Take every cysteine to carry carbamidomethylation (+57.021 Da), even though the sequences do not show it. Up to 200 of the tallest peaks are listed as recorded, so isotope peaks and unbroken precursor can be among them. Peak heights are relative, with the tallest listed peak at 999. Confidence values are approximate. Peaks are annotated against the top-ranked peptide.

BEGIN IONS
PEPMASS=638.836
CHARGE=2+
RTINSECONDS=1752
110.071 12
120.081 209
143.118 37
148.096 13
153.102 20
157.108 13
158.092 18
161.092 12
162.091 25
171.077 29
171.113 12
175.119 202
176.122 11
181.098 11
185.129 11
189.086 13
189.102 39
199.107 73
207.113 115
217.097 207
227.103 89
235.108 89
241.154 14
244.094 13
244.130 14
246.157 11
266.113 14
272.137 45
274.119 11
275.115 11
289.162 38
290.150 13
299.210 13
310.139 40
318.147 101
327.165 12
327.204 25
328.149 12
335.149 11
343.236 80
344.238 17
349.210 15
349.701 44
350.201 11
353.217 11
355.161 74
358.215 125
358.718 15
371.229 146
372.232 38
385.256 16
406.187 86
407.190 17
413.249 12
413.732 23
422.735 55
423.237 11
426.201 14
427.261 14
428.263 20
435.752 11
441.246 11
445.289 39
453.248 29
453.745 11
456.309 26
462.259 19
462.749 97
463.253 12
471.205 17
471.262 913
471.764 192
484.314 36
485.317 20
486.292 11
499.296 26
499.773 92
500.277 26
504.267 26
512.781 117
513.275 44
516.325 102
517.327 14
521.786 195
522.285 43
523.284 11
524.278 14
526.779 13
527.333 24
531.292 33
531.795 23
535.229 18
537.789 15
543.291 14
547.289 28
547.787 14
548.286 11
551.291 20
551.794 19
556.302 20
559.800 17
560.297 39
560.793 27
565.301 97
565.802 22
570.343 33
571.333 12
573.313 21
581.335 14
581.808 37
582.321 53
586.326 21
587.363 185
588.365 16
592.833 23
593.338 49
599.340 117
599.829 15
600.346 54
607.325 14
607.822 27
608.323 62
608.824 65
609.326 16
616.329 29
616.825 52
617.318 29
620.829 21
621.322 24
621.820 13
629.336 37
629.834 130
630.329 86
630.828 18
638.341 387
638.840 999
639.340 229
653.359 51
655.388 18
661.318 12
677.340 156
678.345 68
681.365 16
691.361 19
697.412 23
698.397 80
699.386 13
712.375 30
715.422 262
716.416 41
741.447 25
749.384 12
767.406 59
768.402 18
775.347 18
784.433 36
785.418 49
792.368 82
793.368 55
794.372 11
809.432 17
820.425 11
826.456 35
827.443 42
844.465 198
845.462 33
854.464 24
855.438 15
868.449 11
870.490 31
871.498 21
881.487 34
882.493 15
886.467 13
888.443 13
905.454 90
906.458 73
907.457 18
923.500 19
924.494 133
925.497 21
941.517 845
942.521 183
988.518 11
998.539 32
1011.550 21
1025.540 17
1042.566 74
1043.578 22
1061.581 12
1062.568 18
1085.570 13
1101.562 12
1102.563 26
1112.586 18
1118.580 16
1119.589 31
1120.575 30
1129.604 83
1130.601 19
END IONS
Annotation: 175.119 y1 +R, 289.162 y2 +N, 445.289 y3 +K(+28.03), 516.325 y4 +A, 587.363 y5 +A, 715.422 y6 +Q, 358.215 y6++, 844.465 y7 +E, 422.735 y7++, 941.517 y8 +P, 471.262 y8++, 1042.566 y9 +T, 521.786 y9++, 1129.604 y10 +S, 565.301 y10++, 235.108 b2 +FS, 988.518 b9, 1102.563 b10 +N, 157.108 y1-H2O, 158.092 y1-NH3, 272.137 y2-NH3, 428.263 y3-NH3, 499.296 y4-NH3, 698.397 y6-NH3, 349.701 y6-NH3++, 826.456 y7-H2O, 827.443 y7-NH3, 413.732 y7-H2O++, 923.500 y8-H2O, 924.494 y8-NH3, 462.259 y8-H2O++, 462.749 y8-NH3++, 1025.540 y9-NH3, 512.781 y9-H2O++, 513.275 y9-NH3++, 556.302 y10-H2O++, 217.097 b2-H2O, 318.147 b3-H2O, 207.113 a2, 629.834 p-H2O++, 638.840 p++, 161.092 int. ST-CO, 171.077 int. ST-H2O, 171.113 int. TP-CO, 181.098 int. TP-H2O, 189.086 int. ST, 199.107 int. TP, 227.103 int. PE, 299.210 int. AAK(+28.03), 310.139 int. TPE-H2O, 328.149 int. TPE, 355.161 int. PEQ, 413.249 int. AAK(+28.03)N, 426.201 int. PEQA, 653.359 int. PEQAAK(+28.03), 120.081 imm(F), 176.122 y1 iso1, 350.201 y6-NH3++ iso1, 358.718 y6++ iso1, 423.237 y7++ iso1, 463.253 y8-NH3++ iso1, 471.764 y8++ iso1, 517.327 y4 iso1, 522.285 y9++ iso1, 565.802 y10++ iso1, 588.365 y5 iso1, 639.340 p++ iso1, 845.462 y7 iso1, 925.497 y8-NH3 iso1, 942.521 y8 iso1, 1043.578 y9 iso1, 1130.601 y10 iso1
Candidate: FSTPEQAAK(+28.03)NR 0.90
Molecular formula: C55H89N17O18
Calculated monoisotopic mass: 1275.6571 Da
Intensity explained: 65%
Precursor neutral mass: 1275.657 Da

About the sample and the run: Sample from Mus musculus. The sample: strain: C57BL/6; material: primary cortical neurons (embryonic, 7 days in vitro); medium: neurobasal medium with B27; extract: N-terminal peptide enrichment (TAILS); fraction: fraction 2. Protease: trypsin. Fragmentation by HCD; spectra measured on LTQ Orbitrap.